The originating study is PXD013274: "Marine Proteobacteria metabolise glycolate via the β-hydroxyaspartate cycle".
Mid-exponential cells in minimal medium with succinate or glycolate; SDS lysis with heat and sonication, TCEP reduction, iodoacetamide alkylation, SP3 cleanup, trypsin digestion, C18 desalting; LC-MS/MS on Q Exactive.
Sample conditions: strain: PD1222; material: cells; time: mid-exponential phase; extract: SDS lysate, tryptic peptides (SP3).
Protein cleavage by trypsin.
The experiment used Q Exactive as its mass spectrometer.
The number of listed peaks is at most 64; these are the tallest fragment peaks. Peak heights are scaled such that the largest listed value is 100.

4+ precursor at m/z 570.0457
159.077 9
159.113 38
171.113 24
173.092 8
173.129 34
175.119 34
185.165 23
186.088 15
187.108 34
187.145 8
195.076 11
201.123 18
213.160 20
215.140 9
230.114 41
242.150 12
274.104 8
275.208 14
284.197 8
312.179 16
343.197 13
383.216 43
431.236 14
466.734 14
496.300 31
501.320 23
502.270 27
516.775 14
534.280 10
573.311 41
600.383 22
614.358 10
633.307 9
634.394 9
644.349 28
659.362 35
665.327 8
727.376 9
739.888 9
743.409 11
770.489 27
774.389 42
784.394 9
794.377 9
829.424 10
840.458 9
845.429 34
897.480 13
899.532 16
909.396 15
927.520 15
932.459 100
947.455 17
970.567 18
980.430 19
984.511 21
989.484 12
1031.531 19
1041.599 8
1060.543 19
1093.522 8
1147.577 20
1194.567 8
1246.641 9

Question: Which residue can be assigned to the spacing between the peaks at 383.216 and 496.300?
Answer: The gap amounts to 113.084; the matching residue is leucine or isoleucine (L/I) at residue mass 113.084.

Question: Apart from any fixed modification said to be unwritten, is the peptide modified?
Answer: No modifications to list.

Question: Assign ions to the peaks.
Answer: {"159.113": "a2", "175.119": "y1", "187.108": "b2", "274.104": "int SAD", "312.179": "y2", "383.216": "y3", "466.734": "y8++", "496.300": "y4", "659.362": "y5", "774.389": "y6", "845.429": "y7", "932.459": "y8", "1031.531": "y9", "1246.641": "b12"}

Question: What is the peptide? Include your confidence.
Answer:
1. VSLTDRPGISGYVSADYLAHR (confidence 0.99)

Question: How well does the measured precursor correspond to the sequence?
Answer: Theoretical m/z = 570.0460, thus error = -0.5 ppm.